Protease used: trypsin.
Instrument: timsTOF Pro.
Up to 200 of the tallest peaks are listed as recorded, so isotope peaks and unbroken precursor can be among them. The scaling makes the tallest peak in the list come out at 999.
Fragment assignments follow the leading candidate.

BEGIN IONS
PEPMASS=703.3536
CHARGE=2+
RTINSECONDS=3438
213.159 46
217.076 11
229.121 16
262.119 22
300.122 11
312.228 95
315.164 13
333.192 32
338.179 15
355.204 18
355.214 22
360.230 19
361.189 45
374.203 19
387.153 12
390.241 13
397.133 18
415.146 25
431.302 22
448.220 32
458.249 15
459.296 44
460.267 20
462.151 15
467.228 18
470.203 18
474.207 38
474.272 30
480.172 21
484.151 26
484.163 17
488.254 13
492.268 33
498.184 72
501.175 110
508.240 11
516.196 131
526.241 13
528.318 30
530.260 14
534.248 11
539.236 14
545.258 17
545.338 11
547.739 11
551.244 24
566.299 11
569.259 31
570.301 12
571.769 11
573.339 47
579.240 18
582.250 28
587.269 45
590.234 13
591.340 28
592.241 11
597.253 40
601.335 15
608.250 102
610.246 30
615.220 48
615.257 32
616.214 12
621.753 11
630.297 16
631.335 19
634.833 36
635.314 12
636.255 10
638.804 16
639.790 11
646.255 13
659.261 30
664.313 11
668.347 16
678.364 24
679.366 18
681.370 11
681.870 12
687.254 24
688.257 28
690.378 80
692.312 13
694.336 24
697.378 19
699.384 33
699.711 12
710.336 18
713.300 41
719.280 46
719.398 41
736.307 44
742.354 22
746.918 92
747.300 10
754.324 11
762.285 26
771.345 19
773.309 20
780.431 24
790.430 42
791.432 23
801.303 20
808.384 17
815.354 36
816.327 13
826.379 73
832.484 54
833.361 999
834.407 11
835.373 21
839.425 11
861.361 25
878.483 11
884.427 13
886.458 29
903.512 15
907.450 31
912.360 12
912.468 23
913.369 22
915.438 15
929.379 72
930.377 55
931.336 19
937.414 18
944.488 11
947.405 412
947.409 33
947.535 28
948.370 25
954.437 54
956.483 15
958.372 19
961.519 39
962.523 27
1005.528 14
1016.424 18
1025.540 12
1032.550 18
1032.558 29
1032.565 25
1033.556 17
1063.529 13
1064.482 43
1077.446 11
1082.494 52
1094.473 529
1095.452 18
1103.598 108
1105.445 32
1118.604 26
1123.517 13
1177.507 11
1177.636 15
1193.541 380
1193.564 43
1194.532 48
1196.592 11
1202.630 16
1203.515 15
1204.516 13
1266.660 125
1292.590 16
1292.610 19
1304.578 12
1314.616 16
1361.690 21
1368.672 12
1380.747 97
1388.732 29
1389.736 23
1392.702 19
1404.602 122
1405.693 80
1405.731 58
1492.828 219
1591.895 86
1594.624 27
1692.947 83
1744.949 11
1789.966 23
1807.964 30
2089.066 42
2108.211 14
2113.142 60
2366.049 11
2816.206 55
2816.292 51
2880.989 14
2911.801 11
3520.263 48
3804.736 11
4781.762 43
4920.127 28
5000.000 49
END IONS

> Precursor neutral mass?
It comes to 1404.693 Da, via (m/z − 1.00728) × 2.

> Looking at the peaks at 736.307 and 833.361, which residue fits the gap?
The two peaks differ by 97.054; this matches proline (P), residue mass 97.053.

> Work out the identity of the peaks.
y2 333.19, y3 448.22, y4 608.25, y5 736.31, y6 833.36, y7 947.41, y7++ 474.21, y8 1094.47, y8++ 547.74, y9 1193.54, y10 1292.61, b2 213.16, b3 312.23, b4 459.30, b5 573.34, y4-H2O 590.23, y5-NH3 719.28, y6-H2O 815.35, y8-NH3 1077.45, a4 431.30, precursor 1405.69, int FN 262.12, int VFN 361.19, int PQC(cam)D 501.18, int PQC(cam)DW 687.25

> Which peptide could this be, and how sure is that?
IVVFNPQC(cam)DWK (99%)